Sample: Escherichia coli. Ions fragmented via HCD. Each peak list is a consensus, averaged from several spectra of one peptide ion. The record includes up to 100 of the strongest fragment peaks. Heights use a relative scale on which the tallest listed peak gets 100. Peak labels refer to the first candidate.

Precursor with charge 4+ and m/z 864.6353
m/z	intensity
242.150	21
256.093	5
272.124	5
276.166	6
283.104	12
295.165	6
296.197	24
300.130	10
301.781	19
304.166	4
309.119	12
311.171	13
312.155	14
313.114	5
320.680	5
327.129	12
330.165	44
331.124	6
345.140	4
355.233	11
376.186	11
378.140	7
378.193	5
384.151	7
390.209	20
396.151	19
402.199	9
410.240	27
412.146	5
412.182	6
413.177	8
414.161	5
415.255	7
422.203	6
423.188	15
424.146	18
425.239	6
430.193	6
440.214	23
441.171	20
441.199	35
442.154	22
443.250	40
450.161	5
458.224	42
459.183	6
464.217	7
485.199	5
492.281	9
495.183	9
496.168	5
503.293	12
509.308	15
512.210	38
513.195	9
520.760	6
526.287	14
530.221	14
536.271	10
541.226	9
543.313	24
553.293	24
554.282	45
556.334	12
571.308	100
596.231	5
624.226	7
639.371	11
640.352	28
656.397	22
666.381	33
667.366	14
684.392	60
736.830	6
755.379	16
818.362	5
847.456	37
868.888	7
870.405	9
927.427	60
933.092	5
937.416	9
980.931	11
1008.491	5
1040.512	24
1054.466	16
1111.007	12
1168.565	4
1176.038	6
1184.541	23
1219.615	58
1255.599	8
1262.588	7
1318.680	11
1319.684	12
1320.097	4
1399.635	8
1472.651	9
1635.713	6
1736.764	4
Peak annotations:
  276.166 y2 +TR
  390.209 y3 +N
  503.293 y4 +I
  640.352 y5 +H
  320.680 y5 2+
  755.379 y6 +D
  378.193 y6 2+
  870.405 y7 +D
  927.427 y8 +G
  464.217 y8 2+
  1040.512 y9 +L
  520.760 y9 2+
  1168.565 y10 +Q
  1255.599 y11 +S
  1472.651 y13 +GC(cam)
  736.830 y13 2+
  1635.713 y14 +Y
  818.362 y14 2+
  1736.764 y15 +T
  868.888 y15 2+
  937.416 y16 2+ +H
  980.931 y17 2+ +S
  1054.466 y18 2+ +F
  1111.007 y19 2+ +L
  1184.541 y20 2+ +F
  1262.588 y22 2+ +GV
  1320.097 y23 2+ +D
  933.092 y25 3+ +GT
  345.140 b3 +ETN
  459.183 b4 +N
  530.221 b5 +A
  1176.038 y20-NH3 2+
  327.129 b3-H2O
  441.171 b4-H2O
  442.154 b4-NH3
  512.210 b5-H2O
  513.195 b5-NH3
  272.124 int(DGV)
  300.130 int(NNA)
  304.166 int(GVF)
  331.124 int(GTDG)
ID: ETNNAEGTDGVFLFSHTYGC(cam)SQLGDDHINTR
Match confidence: 99%
Calculated monoisotopic mass: 3454.5120 Da
Protein: Altronate dehydratase (uxaA, P42604)
Protein positions: 147-177
Order not shown by the fragments: E1-N3, G7-T8, G10-V11, G19-C20, T30-R31